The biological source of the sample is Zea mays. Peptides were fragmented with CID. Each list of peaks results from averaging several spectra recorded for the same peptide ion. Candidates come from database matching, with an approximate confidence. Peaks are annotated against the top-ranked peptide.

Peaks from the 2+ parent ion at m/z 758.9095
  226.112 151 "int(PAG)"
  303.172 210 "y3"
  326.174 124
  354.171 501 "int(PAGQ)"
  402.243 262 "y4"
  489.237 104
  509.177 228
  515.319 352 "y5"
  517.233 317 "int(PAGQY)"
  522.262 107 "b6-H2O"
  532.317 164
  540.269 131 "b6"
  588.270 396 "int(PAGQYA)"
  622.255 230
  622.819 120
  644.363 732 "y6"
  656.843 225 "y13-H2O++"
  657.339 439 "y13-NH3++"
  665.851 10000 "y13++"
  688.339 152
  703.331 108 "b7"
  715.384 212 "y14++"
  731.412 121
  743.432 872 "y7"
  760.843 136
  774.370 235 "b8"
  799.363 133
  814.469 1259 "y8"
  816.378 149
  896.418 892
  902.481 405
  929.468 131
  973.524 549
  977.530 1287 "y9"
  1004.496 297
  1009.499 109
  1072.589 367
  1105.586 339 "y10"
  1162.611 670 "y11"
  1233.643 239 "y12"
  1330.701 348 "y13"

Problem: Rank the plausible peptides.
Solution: SVPAGQYAVELVAGR
Confidence: secure

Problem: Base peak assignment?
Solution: What appears at m/z 665.851 is y13++, namely the last 13 residues (PAGQYAVELVAGR), charge 2+.

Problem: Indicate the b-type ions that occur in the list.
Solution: b6, b7 and b8.

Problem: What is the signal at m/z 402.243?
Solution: The ion y4 accounts for m/z 402.243: the last 4 residues (VAGR), charge 1+.

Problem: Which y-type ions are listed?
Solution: y3, y4, y5, y6, y7, y8, y9, y10, y11, y12, y13 and y14.